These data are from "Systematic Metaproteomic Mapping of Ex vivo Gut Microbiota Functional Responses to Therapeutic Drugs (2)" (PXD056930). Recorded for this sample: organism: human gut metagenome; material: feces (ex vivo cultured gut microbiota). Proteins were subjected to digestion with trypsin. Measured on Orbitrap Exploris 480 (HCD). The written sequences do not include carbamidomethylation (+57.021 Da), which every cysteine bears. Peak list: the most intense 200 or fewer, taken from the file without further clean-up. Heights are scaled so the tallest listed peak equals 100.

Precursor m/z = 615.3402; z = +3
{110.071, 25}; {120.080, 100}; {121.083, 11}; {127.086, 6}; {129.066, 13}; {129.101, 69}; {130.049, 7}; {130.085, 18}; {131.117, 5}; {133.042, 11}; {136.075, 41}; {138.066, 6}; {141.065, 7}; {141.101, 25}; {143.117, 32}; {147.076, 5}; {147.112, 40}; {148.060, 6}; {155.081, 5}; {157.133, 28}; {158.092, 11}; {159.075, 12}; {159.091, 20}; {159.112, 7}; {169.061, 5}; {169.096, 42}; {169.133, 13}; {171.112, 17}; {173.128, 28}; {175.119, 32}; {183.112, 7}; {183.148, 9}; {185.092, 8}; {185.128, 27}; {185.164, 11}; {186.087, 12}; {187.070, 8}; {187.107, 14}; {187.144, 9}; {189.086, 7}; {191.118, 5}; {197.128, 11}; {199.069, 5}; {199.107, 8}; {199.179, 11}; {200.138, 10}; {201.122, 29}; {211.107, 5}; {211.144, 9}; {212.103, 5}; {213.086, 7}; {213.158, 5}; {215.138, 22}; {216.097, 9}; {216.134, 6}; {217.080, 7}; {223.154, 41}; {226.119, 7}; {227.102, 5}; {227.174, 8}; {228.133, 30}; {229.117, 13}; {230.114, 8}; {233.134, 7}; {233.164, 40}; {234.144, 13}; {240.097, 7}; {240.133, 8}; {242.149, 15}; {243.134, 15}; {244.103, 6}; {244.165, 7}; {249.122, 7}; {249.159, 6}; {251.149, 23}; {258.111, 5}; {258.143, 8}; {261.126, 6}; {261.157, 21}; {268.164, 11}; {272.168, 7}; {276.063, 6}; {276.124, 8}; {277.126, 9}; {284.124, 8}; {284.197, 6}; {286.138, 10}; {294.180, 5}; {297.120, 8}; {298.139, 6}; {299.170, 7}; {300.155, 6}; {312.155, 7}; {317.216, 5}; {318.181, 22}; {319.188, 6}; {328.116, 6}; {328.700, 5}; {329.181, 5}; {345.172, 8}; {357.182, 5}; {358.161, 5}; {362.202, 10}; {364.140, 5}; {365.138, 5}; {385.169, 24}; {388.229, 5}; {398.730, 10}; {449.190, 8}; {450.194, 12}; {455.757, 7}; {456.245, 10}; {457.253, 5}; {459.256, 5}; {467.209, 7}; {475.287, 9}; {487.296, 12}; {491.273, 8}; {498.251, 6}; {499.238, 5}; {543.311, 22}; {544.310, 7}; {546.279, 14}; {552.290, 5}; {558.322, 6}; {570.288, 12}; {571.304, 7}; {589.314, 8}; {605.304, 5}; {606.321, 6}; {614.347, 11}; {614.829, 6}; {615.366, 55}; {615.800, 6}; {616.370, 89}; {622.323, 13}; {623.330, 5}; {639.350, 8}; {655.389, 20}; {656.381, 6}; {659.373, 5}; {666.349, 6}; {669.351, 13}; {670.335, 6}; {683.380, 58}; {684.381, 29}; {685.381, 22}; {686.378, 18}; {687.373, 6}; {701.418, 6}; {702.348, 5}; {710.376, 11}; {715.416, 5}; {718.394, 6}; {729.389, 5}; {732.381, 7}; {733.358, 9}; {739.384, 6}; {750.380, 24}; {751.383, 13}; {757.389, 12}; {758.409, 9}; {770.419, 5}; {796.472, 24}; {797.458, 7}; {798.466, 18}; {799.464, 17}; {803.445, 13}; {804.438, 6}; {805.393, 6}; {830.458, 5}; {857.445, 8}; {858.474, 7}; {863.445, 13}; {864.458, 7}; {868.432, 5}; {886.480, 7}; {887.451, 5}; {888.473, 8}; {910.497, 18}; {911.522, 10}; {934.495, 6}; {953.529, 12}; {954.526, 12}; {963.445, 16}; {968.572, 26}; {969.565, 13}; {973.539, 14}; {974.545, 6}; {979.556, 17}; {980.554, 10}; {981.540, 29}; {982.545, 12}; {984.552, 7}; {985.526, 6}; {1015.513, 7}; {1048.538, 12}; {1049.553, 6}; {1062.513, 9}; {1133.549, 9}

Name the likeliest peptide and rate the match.
NTRPTIINALQM[Oxidation]LQSK
Conf.: 99%

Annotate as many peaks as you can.
y1-18 = 129.101, b6 = 683.380, y1 = 147.112, b6 isotope = 684.381, b9 = 981.540, y6 = 750.380, b7 = 796.472, b6 2nd isotope = 685.381, a6 = 655.389, y6-64 = 686.378, y1-17 = 130.085, b8 = 910.497, y7-64 = 799.464, y2 = 234.144, y6 isotope = 751.383, y5 = 622.323, b9 isotope = 982.545, b5 = 570.288, y9 = 1048.538, b7^2+ = 398.730, y3 = 362.202, y4 = 475.287, b2 = 216.097, y6-17 = 733.358, b9^2+ = 491.273, y3-17 = 345.172, b8^2+ = 455.757, b4-18^2+ = 226.119, y5-64 = 558.322, b6-17 = 666.349, y8 = 934.495, y2-18 = 216.134, b2-17 = 199.069, y5-17 = 605.304, y5 isotope = 623.330, b5-18 = 552.290

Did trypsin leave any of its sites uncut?
It has none.